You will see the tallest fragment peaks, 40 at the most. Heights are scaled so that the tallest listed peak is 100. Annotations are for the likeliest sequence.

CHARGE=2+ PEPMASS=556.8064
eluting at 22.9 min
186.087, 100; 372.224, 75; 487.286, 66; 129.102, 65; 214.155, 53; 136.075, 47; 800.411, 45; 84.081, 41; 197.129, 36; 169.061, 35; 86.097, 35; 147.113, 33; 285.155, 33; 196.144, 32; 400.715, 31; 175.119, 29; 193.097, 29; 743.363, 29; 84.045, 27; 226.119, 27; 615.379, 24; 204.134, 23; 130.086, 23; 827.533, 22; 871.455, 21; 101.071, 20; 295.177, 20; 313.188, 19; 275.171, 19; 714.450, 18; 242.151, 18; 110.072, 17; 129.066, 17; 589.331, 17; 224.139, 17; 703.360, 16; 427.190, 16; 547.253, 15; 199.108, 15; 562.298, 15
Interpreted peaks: 147.113 [y1+ +K], 204.134 [y2+ +G], 275.171 [y3+ +A], 589.331 [y6+ +SQV], 703.360 [y7+ +N], 800.411 [y8+ +P], 400.715 [y8++], 871.455 [y9+ +A], 242.151 [b2+ +QL], 313.188 [b3+ +A], 129.102 [y1-H2O+], 130.086 [y1-NH3+], 224.139 [b2-H2O+], 295.177 [b3-H2O+], 101.071 [a1+], 214.155 [a2+], 427.190 [int. PNSQ], 84.045 [Q-NH3 immonium], 84.081 [K-NH3 immonium], 86.097 [L/I immonium]
Possible sequences:
1) QLAPNSQVAGK - 0.99
Formula: C47H81N15O16
Precursor error: -0.3 ppm
Matched intensity: 45%
Cleavages seen: 7 of 10
Observed mass: 1111.598 Da
Order not shown by the fragments: Q1-L2, S6-V8

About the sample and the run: Digest: trypsin. The fragmentation method was HCD, and the measurements were made on Q Exactive.